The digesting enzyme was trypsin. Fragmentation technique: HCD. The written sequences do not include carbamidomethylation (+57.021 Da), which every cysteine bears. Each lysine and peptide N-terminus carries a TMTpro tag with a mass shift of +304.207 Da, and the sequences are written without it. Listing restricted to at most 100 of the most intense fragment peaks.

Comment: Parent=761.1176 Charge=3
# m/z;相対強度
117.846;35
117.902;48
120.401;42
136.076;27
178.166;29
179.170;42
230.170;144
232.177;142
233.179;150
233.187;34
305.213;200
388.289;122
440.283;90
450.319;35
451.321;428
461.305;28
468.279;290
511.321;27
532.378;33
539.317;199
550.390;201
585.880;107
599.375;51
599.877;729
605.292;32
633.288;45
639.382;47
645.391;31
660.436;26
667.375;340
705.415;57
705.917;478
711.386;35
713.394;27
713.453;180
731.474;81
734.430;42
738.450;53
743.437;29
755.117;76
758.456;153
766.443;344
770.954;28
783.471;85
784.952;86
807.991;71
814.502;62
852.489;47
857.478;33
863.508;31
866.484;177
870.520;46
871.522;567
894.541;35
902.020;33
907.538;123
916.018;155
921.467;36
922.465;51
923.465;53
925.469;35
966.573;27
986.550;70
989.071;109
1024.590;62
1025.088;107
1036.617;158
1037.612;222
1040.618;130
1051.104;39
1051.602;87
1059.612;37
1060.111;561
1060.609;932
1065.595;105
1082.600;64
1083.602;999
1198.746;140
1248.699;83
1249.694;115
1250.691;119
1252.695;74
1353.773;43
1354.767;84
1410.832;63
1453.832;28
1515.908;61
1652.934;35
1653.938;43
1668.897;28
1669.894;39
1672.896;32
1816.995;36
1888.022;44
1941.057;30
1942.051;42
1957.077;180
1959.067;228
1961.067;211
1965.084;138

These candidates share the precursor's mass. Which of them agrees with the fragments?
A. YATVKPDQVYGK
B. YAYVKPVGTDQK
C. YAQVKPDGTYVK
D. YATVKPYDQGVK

YAQVKPDGTYVK, listed as C. Matched b and y ions per candidate: 5 for A, 6 for B, 23 for C and 7 for D.

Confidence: almost certain
Interpreted peaks:
mz,ion
136.076,imm. Y
305.213,whole tag
440.283,a(1)
451.321,y(1)
468.279,b(1)
511.321,a(2)
532.378,y(2)-H2O
539.317,b(2)
550.390,y(2)
599.877,b(5)^2
633.288,int. PDGTYV
639.382,a(3)
645.391,int. KPD
660.436,int. QVK
667.375,b(3)
705.917,b(7)^2
713.453,y(3)
731.474,int. AQVK
734.430,b(8)^2
738.450,a(4)
755.117,precursor-H2O^3
758.456,y(8)^2
766.443,b(4)
784.952,b(9)^2
807.991,y(9)^2
814.502,y(4)
857.478,b(10)-H2O^2
863.508,y(10)-NH3^2
866.484,b(10)^2
871.522,y(5)
907.538,y(11)^2
916.018,b(11)^2
986.550,y(6)
1065.595,y(7)-H2O
1083.602,y(7)
1198.746,b(5)
1410.832,b(7)
1515.908,y(8)